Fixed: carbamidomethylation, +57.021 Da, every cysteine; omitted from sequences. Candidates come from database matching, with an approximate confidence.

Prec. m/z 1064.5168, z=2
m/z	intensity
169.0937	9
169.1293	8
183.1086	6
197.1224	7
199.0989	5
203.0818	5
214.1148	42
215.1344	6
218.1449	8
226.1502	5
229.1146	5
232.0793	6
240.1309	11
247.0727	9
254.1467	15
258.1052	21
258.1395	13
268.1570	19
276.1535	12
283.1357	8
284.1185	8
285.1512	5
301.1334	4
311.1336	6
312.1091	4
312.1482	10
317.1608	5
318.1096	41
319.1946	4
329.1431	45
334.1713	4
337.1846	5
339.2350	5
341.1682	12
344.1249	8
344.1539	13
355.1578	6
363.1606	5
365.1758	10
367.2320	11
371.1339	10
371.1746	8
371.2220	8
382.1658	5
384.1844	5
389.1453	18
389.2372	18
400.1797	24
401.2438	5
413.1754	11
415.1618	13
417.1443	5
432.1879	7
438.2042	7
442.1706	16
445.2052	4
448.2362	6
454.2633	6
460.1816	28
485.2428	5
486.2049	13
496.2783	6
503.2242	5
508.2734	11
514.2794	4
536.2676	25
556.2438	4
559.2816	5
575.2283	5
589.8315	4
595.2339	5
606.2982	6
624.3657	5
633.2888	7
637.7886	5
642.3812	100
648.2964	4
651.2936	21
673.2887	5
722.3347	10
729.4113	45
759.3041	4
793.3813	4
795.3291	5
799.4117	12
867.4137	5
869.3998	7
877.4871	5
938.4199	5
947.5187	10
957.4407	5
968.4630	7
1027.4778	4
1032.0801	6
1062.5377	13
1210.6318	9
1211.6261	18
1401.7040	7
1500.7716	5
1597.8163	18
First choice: AAAMDAPVD(-18.01)LEDAFSPGVLEK
How sure: fair, 70%
Competing matches: AAAMDAPVDLE(-18.01)DAFSPGVLEK, speculative, 15%
Positional isomers that this scan does not fully resolve.
Organism: Pseudomonas phage
Observed mass: 2127.019 Da
Peak labels (top candidate): 214.1148: b3 | 276.1535: y2 | 318.1096: AMD internal | 367.2320: PGVL internal | 371.2220: y3-H2O | 389.1453: AAMD internal | 389.2372: y3 | 415.1618: MDAP internal | 432.1879: a5 | 442.1706: b5-H2O | 460.1816: b5 | 496.2783: PGVLE internal | 536.2676: PVD(-18.01)LE internal | 624.3657: y6-H2O | 642.3812: y6 | 651.2936: PVD(-18.01)LED internal | 729.4113: y7 | 799.4117: y15²⁺ | 947.5187: y9 | 1062.5377: y10 | 1401.7040: y13 | 1500.7716: y14 | 1597.8163: y15

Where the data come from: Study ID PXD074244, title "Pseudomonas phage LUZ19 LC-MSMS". Organism of origin: Pseudomonas phage LUZ19. Digested with trypsin. The data come from impact II.